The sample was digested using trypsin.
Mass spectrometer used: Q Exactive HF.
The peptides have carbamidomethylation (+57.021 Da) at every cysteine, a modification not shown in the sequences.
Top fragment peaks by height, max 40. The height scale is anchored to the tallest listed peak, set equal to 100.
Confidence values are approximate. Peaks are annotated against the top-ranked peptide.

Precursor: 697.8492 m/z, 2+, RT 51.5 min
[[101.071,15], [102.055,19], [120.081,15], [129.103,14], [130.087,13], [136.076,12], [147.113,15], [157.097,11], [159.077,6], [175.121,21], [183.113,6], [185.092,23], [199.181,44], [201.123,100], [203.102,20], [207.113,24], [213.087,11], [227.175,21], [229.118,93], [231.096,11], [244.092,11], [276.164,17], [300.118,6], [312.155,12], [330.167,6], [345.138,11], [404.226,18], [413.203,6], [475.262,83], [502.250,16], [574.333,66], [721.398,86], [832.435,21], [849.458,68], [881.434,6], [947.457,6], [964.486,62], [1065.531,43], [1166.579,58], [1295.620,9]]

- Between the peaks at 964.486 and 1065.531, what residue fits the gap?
  The step is 101.045; threonine (T) has residue mass 101.048 and matches it.

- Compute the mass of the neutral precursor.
  First m/z − 1.00728, then × 2: 1393.684 Da.

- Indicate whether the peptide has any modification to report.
  Negative.

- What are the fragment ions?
  y1 +R: 175.121
y2 +T: 276.164
y3 +Q: 404.226
y4 +A: 475.262
y5 +V: 574.333
y6 +F: 721.398
y7 +Q: 849.458
y8 +D: 964.486
y9 +T: 1065.531
y10 +T: 1166.579
y11 +E: 1295.620
b2 +VE: 229.118
b3 +T: 330.167
y7-NH3: 832.435
y8-NH3: 947.457
b3-H2O: 312.155
b4-H2O: 413.203
a2: 201.123
TT-H2O internal: 185.092
TT internal: 203.102
ET-H2O internal: 213.087
ET internal: 231.096
DQ internal: 244.092
TDQ internal: 345.138
Imm-Q: 101.071
Imm-E: 102.055
Imm-F: 120.081

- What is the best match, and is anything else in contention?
  VETTDQFVAQTR (99%)

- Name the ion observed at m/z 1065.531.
  The peak at m/z 1065.531 comes from y9, that is, the last 9 residues (TDQFVAQTR), charge 1+.

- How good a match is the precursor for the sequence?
  Against the calculated m/z of 697.8492, the error is +0.1 ppm.